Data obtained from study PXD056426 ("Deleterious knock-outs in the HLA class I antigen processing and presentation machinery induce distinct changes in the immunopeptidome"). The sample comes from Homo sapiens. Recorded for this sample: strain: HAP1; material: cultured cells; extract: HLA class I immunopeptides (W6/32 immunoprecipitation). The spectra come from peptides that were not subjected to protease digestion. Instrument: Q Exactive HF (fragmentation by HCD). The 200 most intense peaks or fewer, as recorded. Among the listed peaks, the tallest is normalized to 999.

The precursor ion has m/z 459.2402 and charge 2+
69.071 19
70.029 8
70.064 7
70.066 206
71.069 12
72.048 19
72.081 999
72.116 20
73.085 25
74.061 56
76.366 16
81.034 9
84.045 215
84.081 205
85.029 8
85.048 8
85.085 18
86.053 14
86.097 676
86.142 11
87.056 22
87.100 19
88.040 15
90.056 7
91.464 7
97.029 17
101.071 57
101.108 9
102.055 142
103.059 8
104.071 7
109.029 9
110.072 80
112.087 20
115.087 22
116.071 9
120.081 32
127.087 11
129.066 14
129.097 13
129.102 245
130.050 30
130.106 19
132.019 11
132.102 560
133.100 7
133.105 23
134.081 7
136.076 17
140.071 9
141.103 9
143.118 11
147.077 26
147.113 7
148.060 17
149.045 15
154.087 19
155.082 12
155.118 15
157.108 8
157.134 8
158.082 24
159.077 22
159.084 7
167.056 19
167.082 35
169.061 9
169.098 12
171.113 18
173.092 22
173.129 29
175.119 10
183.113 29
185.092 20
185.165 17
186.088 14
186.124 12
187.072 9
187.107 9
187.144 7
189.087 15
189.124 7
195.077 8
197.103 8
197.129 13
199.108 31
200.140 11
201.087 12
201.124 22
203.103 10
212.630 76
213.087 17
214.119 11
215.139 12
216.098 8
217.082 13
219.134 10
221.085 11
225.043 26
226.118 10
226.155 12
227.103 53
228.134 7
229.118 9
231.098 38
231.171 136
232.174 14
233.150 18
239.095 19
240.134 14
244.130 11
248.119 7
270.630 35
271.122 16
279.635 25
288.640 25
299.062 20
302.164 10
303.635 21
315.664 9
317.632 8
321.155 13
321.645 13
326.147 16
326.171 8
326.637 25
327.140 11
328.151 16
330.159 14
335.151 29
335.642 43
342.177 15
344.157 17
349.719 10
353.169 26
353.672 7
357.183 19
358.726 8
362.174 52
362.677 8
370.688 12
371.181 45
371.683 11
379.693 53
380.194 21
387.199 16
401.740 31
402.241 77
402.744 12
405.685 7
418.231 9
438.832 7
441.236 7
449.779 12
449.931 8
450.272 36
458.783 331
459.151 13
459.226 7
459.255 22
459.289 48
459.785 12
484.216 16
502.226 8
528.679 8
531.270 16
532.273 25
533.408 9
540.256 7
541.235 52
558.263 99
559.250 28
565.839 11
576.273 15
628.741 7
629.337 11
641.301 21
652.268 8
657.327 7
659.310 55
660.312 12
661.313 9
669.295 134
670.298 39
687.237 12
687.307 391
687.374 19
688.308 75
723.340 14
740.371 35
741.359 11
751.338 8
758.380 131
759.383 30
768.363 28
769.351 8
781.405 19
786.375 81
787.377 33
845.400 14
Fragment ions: 132.102 y1+ +I, 231.171 y2+ +V, 687.374 y6+, 231.098 b2+ +ET, 387.199 b3+ +R, 502.226 b4+ +D, 559.250 b5+ +G, 687.307 b6+ +Q, 344.157 b6++, 786.375 b7+ +V, 213.087 b2-H2O+, 484.216 b4-H2O+, 541.235 b5-H2O+, 271.122 b5-H2O++, 669.295 b6-H2O+, 335.151 b6-H2O++, 335.642 b6-NH3++, 768.363 b7-H2O+, 769.351 b7-NH3+, 102.055 a1+, 203.103 a2+, 659.310 a6+, 758.380 a7+, 186.088 int GQ, 200.140 int QV-CO, 228.134 int QV, 72.081 immonium V, 74.061 immonium T, 84.045 immonium E-H2O, 86.097 immonium L/I, 88.040 immonium D, 101.071 immonium Q, 112.087 immonium R-NH3, 73.085 immonium V isotope, 85.048 immonium E-H2O isotope, 87.100 immonium L/I isotope, 103.059 a1+ isotope, 133.105 y1+ isotope, 232.174 y2+ isotope, 660.312 a6+ isotope, 661.313 a6+ 2nd isotope, 670.298 b6-H2O+ isotope, 688.308 b6+ isotope, 759.383 a7+ isotope, 787.377 b7+ isotope
Best hit: ETRDGQVI [strong, 90%] or ETRDGQVL [very weak, 5%]
I/L variants: identical fragment masses.
Modified residues: none | Molecular formula: C37H64N12O15 | Theoretical neutral mass: 916.4614 Da | Share of listed intensity explained: 55% | Precursor neutral mass: 916.466 Da